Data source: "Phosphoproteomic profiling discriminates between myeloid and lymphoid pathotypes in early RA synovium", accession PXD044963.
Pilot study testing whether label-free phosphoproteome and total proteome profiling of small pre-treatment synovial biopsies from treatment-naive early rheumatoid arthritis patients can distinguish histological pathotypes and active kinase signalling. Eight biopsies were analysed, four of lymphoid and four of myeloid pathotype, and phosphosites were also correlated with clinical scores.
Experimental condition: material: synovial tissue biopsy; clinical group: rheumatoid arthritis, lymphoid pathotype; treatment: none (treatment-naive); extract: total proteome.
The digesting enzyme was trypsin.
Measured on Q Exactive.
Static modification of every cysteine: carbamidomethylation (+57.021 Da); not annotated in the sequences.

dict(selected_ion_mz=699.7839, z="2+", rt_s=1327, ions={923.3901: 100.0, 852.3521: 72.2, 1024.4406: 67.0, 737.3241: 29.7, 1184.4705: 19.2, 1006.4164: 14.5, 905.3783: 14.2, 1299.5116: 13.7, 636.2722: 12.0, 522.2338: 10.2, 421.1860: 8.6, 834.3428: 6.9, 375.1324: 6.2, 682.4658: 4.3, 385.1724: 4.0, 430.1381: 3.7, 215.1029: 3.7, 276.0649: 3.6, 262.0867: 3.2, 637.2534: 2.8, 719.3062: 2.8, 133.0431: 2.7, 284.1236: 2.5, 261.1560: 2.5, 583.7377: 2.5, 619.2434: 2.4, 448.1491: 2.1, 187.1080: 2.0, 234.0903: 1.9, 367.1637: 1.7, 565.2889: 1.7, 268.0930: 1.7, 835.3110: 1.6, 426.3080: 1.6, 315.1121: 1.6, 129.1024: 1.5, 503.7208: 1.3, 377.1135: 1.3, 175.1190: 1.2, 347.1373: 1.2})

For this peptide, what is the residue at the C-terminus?
Lysine (K).

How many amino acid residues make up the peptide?
It contains 12 residues.

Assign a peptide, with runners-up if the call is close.
VDCTAN(+0.98)TNTCNK
Certainty: 98%

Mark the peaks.
129.1024 y1-H2O | 133.0431 immonium C(cam) | 187.1080 a2 | 215.1029 b2 | 234.0903 internal-CT-CO | 261.1560 y2 | 262.0867 internal-CT | 276.0649 internal-DC | 347.1373 a3 | 375.1324 b3 | 377.1135 internal-DCT | 421.1860 y3 | 448.1491 internal-DCTA | 503.7208 y9-H2O^2 | 522.2338 y4 | 583.7377 y10-H2O^2 | 619.2434 y5-NH3 | 636.2722 y5 | 719.3062 y6-H2O | 737.3241 y6 | 834.3428 y7-H2O | 852.3521 y7 | 905.3783 y8-H2O | 923.3901 y8 | 1006.4164 y9-H2O | 1024.4406 y9 | 1184.4705 y10

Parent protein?
Protein disulfide-isomerase A3 (PDIA3, P30101), residues 83 to 94.